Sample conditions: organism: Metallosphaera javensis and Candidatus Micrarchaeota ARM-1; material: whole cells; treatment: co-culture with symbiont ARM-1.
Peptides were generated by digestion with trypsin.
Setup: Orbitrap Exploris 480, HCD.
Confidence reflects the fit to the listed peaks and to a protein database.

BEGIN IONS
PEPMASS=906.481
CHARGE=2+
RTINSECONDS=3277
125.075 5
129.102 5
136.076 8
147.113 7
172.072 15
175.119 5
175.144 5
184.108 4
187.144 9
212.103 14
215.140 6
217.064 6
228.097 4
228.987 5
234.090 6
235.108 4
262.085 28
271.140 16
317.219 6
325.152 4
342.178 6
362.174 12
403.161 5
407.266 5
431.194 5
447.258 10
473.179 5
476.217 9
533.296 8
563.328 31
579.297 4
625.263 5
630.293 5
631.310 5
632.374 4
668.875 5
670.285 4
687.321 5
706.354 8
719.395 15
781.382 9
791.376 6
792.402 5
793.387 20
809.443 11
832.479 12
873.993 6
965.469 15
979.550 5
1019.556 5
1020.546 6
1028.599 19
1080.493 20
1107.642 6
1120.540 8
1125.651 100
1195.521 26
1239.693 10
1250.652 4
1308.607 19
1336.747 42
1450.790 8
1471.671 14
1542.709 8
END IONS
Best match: TLM(ox)NPNPPIISVSDGLK
Assignment confidence: 99%
Not ruled out: n/a
PTMs: oxidation on M3
Elemental formula: C79H134N20O26S
Monoisotopic mass: 1810.9499 Da
Share of listed intensity explained: 41%
Neutral mass: 1810.947 Da
Stretches of unproven order: T1-L2, P8-D14, G15-L16
What each peak is: y1-H2O 129.102 | y1 147.113 | a2 187.144 | b2 215.140 | y3 317.219 | b3 362.174 | int M(ox)NPN 473.179 | b4 476.217 | y11++ 563.328 | int PNPPII 632.374 | y13++ 668.875 | b6-NH3 670.285 | y10 1028.599 | y11-H2O 1107.642 | y11 1125.651 | y12 1239.693 | y13 1336.747 | y14 1450.790